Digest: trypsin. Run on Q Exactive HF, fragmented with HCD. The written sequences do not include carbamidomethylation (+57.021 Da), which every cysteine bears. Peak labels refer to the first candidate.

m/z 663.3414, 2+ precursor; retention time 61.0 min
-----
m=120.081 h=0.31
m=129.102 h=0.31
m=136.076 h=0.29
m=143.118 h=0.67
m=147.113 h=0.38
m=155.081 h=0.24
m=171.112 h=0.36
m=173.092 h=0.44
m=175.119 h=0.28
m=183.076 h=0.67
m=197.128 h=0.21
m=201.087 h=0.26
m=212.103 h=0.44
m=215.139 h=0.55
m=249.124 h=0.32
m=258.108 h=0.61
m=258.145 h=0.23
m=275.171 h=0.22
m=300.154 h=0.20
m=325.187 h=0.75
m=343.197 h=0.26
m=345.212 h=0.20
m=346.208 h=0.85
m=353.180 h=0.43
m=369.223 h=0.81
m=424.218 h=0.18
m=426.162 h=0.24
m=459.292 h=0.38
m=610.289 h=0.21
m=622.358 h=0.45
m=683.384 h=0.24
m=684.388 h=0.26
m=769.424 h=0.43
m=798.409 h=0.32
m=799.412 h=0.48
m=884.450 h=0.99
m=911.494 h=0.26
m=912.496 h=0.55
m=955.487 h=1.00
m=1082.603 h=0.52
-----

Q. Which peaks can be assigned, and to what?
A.
mz,ion
147.113,y1
275.171,y2
346.208,y3
459.292,y4
622.358,y5
769.424,y6
884.450,y7
955.487,y8
201.087,b2
258.108,b3
129.102,y1-H2O
258.145,y2-NH3
183.076,b2-H2O
353.180,b4-H2O
424.218,b5-H2O
173.092,a2
143.118,int GL-CO
171.112,int GL
300.154,int LAD
426.162,int DFY
120.081,immonium F
136.076,immonium Y

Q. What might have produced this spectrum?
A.
  EAGLADFYIAQK [99%]

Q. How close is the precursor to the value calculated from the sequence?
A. We calculate m/z 663.3404, so the error is +1.5 ppm.

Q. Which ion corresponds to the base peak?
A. For m/z 955.487, the assignment is y8: the last 8 residues (ADFYIAQK), charge 1+.